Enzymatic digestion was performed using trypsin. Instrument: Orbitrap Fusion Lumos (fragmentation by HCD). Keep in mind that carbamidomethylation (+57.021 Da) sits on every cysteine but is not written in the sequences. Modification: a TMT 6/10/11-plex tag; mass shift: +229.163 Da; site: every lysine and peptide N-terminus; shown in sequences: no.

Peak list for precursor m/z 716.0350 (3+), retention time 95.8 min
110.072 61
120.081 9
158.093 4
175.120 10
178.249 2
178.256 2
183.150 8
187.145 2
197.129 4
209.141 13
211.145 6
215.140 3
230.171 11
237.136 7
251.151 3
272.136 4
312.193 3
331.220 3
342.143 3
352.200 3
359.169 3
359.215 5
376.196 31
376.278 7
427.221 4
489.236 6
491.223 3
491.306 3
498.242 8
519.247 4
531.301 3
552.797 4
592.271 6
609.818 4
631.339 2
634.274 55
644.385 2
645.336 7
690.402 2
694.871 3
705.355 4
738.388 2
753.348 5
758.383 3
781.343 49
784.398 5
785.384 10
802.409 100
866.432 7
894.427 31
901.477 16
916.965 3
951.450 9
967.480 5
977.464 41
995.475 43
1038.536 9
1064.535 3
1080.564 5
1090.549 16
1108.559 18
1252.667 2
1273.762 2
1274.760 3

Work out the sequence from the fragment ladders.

The precursor, m/z 716.0350 with charge state 3+, has neutral mass 2145.083 Da.

y ions in order from the C-terminus, measured from water plus a proton (19.018):
y1 175.120: +156.102 = R
y3 376.196: +201.076 = tentatively N + S, order unknown
y4 491.223: +115.027 = D
y5 592.271: +101.048 = T
y6 705.355: +113.084 = L/I
y7 802.409: +97.054 = P
y8 901.477: +99.068 = V
y9 1038.536: +137.059 = H
y11 1252.667: +214.131 = tentatively L/I + T, order unknown
Last y -> MH+ (whole peptide): 893.42 = a gap that this step does not resolve

b ladder as read from the N-terminus, with a proton (1.007) as the base:
b1 359.215: +358.208 = E with the terminal +229.16
b2 519.247: +160.032 = C(+57.02)
b3 634.274: +115.027 = D
b4 781.343: +147.069 = F
b5 894.427: +113.084 = L/I
b6 995.475: +101.048 = T
b7 1108.559: +113.084 = L/I

These singly charged ions give only part of the sequence: ECDFLTLHVPLTD<201.076>R. I and L are not distinguished.

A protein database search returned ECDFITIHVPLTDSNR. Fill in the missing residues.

The gap of 201.076 is SN, calculated 201.075.
The peptide's calculated mass is 2145.073 Da.

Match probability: 0.99
Explained peaks: 110.072: Imm-H; 120.081: Imm-F; 158.093: y1-NH3+; 175.120: y1+; 183.150: PL-CO internal; 187.145: IT-CO internal; 197.129: VP internal; 209.141: HV-CO internal; 211.145: PL internal; 215.140: IT internal; 230.171: cleaved tag; 237.136: HV internal; 251.151: IH internal; 272.136: y2-NH3+; 312.193: PLT internal; 331.220: a1+; 352.200: TIH internal; 359.169: y3-NH3+; 359.215: b1+; 376.196: y3+; 427.221: PLTD internal; 491.223: y4+; 519.247: b2+; 592.271: y5+; 634.274: b3+; 705.355: y6+; 753.348: a4+; 781.343: b4+; 784.398: y7-H2O+; 785.384: y7-NH3+; 802.409: y7+; 866.432: a5+; 894.427: b5+; 901.477: y8+; 967.480: a6+; 977.464: b6-H2O+; 995.475: b6+; 1038.536: y9+; 1080.564: a7+; 1090.549: b7-H2O+; 1108.559: b7+; 1252.667: y11+